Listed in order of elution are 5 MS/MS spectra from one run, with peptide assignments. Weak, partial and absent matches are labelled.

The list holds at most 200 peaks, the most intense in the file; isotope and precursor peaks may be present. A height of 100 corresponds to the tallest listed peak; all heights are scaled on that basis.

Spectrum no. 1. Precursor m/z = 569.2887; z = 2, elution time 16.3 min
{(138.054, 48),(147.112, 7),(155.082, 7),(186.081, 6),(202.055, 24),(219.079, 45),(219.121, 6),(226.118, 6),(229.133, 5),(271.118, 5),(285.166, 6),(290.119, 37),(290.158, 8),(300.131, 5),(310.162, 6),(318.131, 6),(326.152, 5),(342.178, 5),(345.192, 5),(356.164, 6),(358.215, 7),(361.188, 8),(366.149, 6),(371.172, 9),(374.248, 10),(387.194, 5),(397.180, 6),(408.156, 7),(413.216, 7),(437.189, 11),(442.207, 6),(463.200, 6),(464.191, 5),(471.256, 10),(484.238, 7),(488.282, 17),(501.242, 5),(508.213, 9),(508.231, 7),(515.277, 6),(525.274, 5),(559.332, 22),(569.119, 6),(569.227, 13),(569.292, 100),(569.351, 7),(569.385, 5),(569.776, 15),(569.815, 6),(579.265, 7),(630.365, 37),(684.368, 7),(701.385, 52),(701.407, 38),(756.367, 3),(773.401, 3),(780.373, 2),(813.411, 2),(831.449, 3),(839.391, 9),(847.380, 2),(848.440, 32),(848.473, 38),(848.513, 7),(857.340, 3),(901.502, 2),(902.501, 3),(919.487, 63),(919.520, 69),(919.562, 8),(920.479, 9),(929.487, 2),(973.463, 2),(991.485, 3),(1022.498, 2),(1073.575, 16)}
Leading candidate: AM(ox)AFAAANNLK (0.99)
Mass error: -1.7 ppm; Share of listed intensity explained: 53%; Bond coverage: 8 of 10; Precursor neutral mass: 1136.563 Da
Peak assignments: 569.292 = p 2+; 919.487 = y_9; 701.385 = y_7; 219.079 = b_2; 848.473 = y_8; 290.119 = b_3; 630.365 = y_6; 559.332 = y_5; 488.282 = y_4; 437.189 = b_4; 374.248 = y_3; 471.256 = y_4-NH3; 371.172 = internal-AANN; 361.188 = internal-AFAA; 579.265 = b_6; 413.216 = internal-ANNL; 684.368 = y_7-NH3; 147.112 = y_1; 155.082 = b_2-CH4SO; 508.231 = b_5; 226.118 = b_3-CH4SO; 366.149 = internal-M(ox)AF; 300.131 = internal-ANN; 342.178 = internal-NNL; 991.485 = b_10; 831.449 = y_8-NH3; 973.463 = b_10-H2O

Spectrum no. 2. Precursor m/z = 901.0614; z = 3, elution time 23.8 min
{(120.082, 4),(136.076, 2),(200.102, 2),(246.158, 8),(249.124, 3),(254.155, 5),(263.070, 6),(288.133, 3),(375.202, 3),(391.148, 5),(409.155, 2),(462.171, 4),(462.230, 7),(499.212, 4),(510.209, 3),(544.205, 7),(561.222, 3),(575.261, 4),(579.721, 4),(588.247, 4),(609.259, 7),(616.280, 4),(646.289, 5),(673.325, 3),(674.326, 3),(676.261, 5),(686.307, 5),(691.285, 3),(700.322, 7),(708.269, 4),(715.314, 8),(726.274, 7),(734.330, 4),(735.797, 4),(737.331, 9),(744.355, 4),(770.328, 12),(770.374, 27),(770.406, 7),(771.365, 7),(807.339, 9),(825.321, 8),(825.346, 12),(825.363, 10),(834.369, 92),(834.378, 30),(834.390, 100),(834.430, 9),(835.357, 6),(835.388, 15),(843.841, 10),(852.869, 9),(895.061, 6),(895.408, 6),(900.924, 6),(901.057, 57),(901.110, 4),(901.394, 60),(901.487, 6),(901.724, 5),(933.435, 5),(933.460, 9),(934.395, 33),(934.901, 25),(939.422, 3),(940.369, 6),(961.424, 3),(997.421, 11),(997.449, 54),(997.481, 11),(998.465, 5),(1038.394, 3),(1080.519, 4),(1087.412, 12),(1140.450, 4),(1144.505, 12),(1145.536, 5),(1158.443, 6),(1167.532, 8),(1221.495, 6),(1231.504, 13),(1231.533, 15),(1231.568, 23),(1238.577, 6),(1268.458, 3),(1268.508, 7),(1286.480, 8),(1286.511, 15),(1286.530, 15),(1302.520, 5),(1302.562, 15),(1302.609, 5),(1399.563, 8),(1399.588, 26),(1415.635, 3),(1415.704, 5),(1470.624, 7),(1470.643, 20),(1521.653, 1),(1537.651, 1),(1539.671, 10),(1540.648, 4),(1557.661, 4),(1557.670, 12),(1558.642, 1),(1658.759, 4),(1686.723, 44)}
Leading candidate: FTC(cam)TTDVDM(ox)AQIASFYPGAM(ox)SEAR (0.99)
Mass error: +4.4 ppm; Share of listed intensity explained: 42%; Bond coverage: 19 of 23; Precursor neutral mass: 2700.162 Da
Peak assignments: 901.394 = p 3+ isotope; 901.057 = p 3+; 997.449 = y_9; 1686.723 = b_15-H2O; 834.378 = y_8; 1399.588 = b_12; 1231.533 = y_11; 1302.562 = y_12; 1286.511 = b_11; 825.346 = b_7; 1087.412 = b_9; 1144.505 = y_10; 1539.671 = b_14-H2O; 807.339 = b_7-H2O; 737.331 = y_7; 246.158 = y_2; 1470.624 = b_13; 726.274 = b_6; 1268.508 = b_11-H2O; 609.259 = y_5; 462.230 = y_4; 895.061 = p-H2O 3+; 940.369 = b_8; 1158.443 = b_10; 1238.577 = y_12-CH4SO; 901.724 = p 3+ 2nd isotope; 391.148 = b_3-H2O; 616.280 = y_11 2+; 120.082 = imm. F; 1557.661 = b_14; 1140.450 = b_10-H2O; 1540.648 = b_14-NH3; 708.269 = b_6-H2O; 510.209 = b_4; 249.124 = b_2; 673.325 = y_7-CH4SO; 1415.635 = y_13; 375.202 = y_3; 136.076 = imm. Y; 409.155 = b_3

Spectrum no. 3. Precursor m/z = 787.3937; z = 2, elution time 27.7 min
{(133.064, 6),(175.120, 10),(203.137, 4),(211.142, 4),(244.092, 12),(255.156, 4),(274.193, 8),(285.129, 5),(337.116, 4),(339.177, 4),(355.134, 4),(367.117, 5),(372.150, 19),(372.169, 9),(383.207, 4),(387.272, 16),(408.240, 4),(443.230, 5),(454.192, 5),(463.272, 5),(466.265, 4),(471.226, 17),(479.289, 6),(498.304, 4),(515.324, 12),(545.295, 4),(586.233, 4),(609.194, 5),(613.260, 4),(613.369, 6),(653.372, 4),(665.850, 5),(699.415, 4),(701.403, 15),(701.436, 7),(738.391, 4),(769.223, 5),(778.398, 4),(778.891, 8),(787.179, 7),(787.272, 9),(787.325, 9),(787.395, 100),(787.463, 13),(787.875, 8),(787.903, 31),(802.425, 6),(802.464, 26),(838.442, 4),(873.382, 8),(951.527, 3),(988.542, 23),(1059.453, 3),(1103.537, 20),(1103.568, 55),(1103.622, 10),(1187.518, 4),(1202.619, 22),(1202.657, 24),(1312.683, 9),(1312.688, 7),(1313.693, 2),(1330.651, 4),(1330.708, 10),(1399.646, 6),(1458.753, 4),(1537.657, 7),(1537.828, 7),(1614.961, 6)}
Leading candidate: DQQVDWTWQLVR (0.99)
Mass error: +2.8 ppm; Share of listed intensity explained: 62%; Bond coverage: 11 of 11; Precursor neutral mass: 1572.773 Da
Peak assignments: 787.395 = p 2+; 1103.568 = y_8; 787.903 = p 2+ isotope; 802.464 = y_6; 988.542 = y_7; 1202.619 = y_9; 372.150 = b_3; 471.226 = b_4; 387.272 = y_3; 701.403 = y_5; 244.092 = b_2; 515.324 = y_4; 1330.708 = y_10; 175.120 = y_1; 1312.683 = y_10-H2O; 274.193 = y_2; 778.891 = p-NH3 2+; 873.382 = b_7; 1399.646 = b_11; 454.192 = b_4-NH3; 665.850 = y_10 2+; 1187.518 = b_9; 498.304 = y_4-NH3; 778.398 = p-H2O 2+; 1458.753 = y_11; 1059.453 = b_8; 1313.693 = y_10-H2O isotope

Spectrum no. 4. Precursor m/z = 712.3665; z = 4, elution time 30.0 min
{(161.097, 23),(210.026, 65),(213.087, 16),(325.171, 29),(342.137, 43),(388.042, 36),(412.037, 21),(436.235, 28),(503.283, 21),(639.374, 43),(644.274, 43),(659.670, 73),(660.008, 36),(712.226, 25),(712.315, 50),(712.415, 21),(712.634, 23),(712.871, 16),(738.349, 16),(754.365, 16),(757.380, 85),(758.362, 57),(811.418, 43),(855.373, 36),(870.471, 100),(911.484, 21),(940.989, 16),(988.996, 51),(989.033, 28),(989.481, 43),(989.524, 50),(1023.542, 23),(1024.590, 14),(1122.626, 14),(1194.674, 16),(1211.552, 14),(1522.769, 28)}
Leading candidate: KDEAAEIIPDELVDDAVIVGDIDHVR (0.60)
Precursor neutral mass: 2845.437 Da
Peak assignments: 870.471 = b_8; 757.380 = b_7; 659.670 = y_18 3+; 988.996 = y_18 2+; 811.418 = y_7; 660.008 = y_18 3+ isotope; 1522.769 = y_14; 1023.542 = y_9; 503.283 = y_9-H2O 2+; 1122.626 = y_10

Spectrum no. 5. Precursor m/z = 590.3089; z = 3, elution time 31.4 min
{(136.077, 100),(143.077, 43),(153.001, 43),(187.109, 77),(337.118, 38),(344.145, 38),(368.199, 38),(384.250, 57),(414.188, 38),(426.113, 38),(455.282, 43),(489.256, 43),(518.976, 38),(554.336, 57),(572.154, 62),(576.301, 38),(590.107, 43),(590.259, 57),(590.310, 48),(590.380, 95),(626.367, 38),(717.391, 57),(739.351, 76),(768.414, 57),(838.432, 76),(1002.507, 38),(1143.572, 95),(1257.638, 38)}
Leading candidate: DVGAAVLAAYVYSLDNK (0.90)
Mass error: +0.3 ppm; Share of listed intensity explained: 29%; Bond coverage: 3 of 16; Precursor neutral mass: 1767.905 Da
Peak assignments: 136.077 = imm. Y; 1143.572 = y_10; 187.109 = a_2; 838.432 = y_7; 590.310 = p 3+; 576.301 = y_5

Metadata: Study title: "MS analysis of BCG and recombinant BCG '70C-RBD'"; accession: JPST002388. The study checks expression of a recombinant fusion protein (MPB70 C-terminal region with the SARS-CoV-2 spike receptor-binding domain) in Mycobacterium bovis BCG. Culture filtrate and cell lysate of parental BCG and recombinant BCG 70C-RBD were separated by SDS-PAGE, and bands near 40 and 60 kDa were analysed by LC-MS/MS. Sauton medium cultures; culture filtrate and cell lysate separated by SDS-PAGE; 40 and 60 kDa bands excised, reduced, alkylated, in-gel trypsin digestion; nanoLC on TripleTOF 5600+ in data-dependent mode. The sample: organism: Mycobacterium bovis BCG; medium: Sauton medium; extract: SDS-PAGE gel band, in-gel trypsin digest. The digest was prepared with trypsin. Acquired on TripleTOF 5600.